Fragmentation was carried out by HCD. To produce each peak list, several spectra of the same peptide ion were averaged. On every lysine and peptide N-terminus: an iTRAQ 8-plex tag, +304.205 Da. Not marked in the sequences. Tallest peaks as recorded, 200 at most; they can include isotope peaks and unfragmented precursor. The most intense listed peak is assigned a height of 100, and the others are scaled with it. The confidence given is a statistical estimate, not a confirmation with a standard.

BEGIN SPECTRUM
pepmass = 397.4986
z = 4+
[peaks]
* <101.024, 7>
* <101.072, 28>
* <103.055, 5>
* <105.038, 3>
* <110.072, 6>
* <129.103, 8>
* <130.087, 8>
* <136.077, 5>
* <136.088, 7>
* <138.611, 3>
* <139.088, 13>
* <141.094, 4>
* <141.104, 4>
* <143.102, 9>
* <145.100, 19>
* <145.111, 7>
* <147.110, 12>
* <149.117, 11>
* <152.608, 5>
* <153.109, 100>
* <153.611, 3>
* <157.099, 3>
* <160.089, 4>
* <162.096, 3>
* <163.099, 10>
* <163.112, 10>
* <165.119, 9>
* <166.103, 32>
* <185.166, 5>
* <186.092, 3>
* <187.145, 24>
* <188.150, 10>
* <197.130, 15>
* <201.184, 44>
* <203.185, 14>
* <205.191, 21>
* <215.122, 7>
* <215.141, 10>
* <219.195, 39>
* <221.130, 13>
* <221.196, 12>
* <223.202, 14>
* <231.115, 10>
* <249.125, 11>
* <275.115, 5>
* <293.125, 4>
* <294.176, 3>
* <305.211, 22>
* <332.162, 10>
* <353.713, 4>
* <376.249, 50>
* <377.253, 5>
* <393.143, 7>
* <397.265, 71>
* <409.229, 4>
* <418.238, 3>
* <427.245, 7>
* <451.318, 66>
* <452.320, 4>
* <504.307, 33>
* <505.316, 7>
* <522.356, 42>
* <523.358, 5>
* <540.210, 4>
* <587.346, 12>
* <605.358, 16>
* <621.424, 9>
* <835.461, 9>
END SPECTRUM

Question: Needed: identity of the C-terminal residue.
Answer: Residue: lysine (K).

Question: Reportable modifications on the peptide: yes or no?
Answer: Modifications to report: none.

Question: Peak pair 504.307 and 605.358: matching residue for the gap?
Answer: Delta = 101.051; match: threonine (T) (residue mass 101.048).

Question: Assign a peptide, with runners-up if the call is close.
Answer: AQTFTLVAK
Match confidence: 99%

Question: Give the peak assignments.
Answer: 451.318 y1, 522.356 y2, 621.424 y3, 376.249 b1, 504.307 b2, 605.358 b3, 587.346 b3-H2O, 835.461 b5-H2O, 101.072 Imm-Q, 305.211 tag ion, 377.253 b1 isotope, 452.320 y1 isotope, 505.316 b2 isotope, 523.358 y2 isotope

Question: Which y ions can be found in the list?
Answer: y1, y2 and y3.

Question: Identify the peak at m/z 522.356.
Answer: The identity of the m/z 522.356 peak is y2: the last 2 residues (AK), charge 1+.